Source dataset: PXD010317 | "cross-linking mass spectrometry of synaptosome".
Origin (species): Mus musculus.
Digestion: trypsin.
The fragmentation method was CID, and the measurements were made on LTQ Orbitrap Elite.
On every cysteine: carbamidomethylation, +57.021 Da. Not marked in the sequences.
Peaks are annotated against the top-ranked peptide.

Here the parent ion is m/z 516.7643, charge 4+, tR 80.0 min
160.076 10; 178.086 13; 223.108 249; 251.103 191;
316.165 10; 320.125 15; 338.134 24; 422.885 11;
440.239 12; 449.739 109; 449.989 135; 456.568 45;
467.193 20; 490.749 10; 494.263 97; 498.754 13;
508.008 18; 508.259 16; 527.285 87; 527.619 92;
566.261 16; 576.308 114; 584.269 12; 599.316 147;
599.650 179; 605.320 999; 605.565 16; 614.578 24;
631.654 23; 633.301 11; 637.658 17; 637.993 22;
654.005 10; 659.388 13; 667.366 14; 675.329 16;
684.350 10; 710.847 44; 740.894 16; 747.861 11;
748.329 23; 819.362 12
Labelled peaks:
440.24  y3 +QHR
667.37  y6 +GGL
498.75  y10++
422.89  y12+++ +NR
684.35  y13++ +T
456.57  y13+++
740.89  y14++ +L
494.26  y14+++
527.29  y15+++ +V
576.31  y16+++ +F
605.32  y17+++ +S
251.10  b2 +SY
338.13  b3 +S
584.27  b5 +FV
320.13  b3-H2O
467.19  b4-H2O
566.26  b5-H2O
223.11  a2
527.62  y15+++ isotope
Assignment: SYSFVLTNRGNSAGGLQHR - secure, 99%
Theoretical neutral mass: 2063.0297 Da
Matched intensity: 70%
Backbone bonds with an ion: 9 of 18
Organism: Mus musculus
Precursor neutral mass: 2063.028 Da